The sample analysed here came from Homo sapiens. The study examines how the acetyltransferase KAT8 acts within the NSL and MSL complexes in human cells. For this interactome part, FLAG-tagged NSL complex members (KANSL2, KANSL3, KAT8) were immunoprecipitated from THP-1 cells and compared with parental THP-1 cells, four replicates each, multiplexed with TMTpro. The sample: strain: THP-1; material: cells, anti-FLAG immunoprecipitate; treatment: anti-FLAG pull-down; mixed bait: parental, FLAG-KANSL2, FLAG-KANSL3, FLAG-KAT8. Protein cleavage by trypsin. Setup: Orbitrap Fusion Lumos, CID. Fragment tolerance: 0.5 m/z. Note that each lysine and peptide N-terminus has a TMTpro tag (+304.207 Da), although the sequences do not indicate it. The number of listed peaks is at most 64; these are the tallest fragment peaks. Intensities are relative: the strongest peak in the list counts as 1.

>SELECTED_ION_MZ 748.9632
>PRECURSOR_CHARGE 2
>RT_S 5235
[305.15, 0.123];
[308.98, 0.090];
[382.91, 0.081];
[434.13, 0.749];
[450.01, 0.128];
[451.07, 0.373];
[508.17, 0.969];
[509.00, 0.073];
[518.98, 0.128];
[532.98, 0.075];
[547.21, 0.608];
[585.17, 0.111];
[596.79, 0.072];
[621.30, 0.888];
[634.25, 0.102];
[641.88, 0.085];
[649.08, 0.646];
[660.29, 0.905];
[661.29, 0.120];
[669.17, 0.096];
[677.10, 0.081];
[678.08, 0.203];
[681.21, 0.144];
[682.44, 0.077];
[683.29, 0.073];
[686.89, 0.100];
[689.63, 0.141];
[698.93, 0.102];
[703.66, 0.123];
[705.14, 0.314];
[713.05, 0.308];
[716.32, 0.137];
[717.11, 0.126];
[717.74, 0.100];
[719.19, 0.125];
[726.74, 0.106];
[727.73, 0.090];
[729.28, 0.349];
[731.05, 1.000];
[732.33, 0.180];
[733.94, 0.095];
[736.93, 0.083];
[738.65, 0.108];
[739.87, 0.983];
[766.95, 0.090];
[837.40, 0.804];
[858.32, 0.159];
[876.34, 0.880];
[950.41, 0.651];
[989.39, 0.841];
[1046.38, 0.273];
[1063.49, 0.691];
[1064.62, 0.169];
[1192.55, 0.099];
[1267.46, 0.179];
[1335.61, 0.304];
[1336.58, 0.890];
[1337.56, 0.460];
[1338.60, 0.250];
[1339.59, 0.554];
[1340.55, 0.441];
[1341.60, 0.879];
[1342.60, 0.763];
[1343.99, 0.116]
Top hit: EILSELGK
Assignment confidence: 0.95
PTMs: only the fixed ones
Chemical formula: C55[13C]14H119N11[15N]4O20
Theoretical neutral mass: 1495.9107 Da
Explained intensity: 51%
Protein: Stalled ribosome sensor GCN1 (GCN1, Q92616)
Order not fixed by the main ion series: S4-E5
Marked peaks: precursor-H2O^2 739.87; y2 508.17; b3 660.29; y3 621.30; b5 876.34; b6 989.39; y5 837.40; b1 434.13; y7 1063.49; y6 950.41; b2 547.21; y1 451.07; b4-H2O 729.28; b7 1046.38; y4-H2O 732.33; y7 M+1 1064.62; b5-H2O 858.32; b3 M+1 661.29; y2 M+1 509.00